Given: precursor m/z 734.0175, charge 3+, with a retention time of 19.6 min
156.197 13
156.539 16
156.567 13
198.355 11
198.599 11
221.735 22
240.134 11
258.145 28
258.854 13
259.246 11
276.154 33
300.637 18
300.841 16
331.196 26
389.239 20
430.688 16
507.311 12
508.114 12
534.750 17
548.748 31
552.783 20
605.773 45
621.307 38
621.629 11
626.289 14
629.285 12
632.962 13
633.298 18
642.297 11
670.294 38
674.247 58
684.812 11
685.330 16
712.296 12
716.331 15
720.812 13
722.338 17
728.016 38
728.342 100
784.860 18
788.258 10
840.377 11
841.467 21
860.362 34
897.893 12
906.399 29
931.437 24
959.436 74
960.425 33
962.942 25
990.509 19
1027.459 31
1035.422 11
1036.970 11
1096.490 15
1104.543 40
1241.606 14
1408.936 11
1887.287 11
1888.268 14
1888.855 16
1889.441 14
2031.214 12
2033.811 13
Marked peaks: y2 = 276.15, y3 = 389.24, y8 = 990.51, y9 = 1104.54, y9²⁺ = 552.78, y10 = 1241.61, y10²⁺ = 621.31, y12²⁺ = 722.34, b7 = 860.36, b7²⁺ = 430.69, b8 = 959.44, b9 = 1096.49, b9²⁺ = 548.75, b10²⁺ = 605.77, b11²⁺ = 670.29, b12²⁺ = 720.81, b13²⁺ = 784.86, b15²⁺ = 906.40, b16²⁺ = 962.94, b17²⁺ = 1027.46, y2-H2O = 258.15, b12-NH3²⁺ = 712.30, b15-NH3²⁺ = 897.89, a8 = 931.44, p-H2O³⁺ = 728.02, p-NH3³⁺ = 728.34
Best match: NRTQEQCVHNETKNELEK (secure)
Modified residues: none | Formula: C88H146N30O34S | Cleavages seen: 11 of 17 | Protein: Dynamin-like GTPase OPA1, mitochondrial (OPA1, O60313) | Residues: 780-797

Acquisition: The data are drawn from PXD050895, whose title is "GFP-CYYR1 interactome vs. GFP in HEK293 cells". Taxonomy: Homo sapiens. Sample details: strain: HEK293; material: cell lysate; extract: GFP-Trap affinity pull-down. Digestion of the proteins employed trypsin. Fragmentation was carried out by HCD, with Q Exactive HF-X as the instrument.